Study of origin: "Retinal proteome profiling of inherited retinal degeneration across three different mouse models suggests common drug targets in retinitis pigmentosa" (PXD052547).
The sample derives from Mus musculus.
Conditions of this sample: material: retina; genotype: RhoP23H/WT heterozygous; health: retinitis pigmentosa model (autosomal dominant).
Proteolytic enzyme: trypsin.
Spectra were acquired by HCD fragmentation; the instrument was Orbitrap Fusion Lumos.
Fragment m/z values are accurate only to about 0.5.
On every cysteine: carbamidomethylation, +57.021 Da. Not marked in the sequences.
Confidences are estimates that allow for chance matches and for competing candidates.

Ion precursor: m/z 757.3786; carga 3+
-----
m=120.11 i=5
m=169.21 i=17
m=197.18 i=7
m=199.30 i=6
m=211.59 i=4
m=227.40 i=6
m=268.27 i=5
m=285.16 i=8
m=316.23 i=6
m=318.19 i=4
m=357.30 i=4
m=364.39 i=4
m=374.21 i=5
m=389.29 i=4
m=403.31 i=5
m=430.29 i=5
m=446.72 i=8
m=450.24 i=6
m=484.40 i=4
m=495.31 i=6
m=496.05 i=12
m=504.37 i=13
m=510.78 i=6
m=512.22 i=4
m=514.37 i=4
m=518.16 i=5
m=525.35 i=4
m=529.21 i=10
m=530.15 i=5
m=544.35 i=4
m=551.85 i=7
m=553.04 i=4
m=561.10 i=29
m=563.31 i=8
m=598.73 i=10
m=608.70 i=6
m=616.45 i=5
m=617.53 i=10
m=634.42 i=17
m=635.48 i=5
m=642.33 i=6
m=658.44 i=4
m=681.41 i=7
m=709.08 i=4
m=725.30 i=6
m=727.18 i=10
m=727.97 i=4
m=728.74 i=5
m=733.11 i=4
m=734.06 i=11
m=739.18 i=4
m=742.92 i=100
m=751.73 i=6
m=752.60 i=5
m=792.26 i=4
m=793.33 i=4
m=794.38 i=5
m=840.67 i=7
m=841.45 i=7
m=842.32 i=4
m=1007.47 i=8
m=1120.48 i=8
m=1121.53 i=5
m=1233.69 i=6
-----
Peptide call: LK[+43.0058]TQPTDEEMLFIYSHFK
Confidence in the match: possible, 40%
Explained peaks:
285.16,b(2)
681.41,y(5)
794.38,y(6)
518.16,y(4)
120.11,immonium F
514.37,b(4)